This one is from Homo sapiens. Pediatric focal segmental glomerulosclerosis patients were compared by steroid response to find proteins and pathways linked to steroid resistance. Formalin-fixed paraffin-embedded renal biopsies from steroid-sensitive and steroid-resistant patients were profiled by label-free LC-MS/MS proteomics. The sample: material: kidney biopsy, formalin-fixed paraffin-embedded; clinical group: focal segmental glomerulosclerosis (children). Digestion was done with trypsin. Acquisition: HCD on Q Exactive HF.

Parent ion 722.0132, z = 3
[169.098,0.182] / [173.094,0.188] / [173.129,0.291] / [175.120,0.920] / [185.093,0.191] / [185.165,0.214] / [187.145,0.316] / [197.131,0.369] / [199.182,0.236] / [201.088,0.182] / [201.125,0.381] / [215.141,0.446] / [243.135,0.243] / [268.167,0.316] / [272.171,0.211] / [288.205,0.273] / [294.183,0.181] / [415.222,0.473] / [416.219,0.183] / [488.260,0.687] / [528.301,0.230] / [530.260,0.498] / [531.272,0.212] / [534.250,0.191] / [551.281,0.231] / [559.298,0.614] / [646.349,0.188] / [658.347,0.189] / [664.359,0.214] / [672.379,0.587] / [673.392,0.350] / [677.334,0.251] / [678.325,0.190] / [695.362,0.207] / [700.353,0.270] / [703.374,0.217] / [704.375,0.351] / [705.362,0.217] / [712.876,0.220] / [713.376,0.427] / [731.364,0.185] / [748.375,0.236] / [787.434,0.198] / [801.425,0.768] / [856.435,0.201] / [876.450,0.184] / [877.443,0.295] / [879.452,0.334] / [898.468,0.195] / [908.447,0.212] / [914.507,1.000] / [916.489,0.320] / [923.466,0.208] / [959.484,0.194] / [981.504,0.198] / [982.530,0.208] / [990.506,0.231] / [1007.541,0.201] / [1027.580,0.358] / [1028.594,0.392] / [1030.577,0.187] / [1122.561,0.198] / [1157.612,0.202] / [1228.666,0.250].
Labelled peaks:
| m/z | ion |
|---|---|
| 294.183 | y2 |
| 530.260 | b5 |
| 534.250 | y4-NH3 |
| 551.281 | y4 |
| 646.349 | y5-H2O |
| 664.359 | y5 |
| 677.334 | b6 |
| 748.375 | b7 |
| 879.452 | y7 |
| 990.506 | y8-NH3 |
| 1007.541 | y8 |
| 1122.561 | y9 |
Best candidate: [+57.0215]-ATSNVFAM[+15.9949]FDQSQIQEFK, very low, 25%; something else, medium, 75%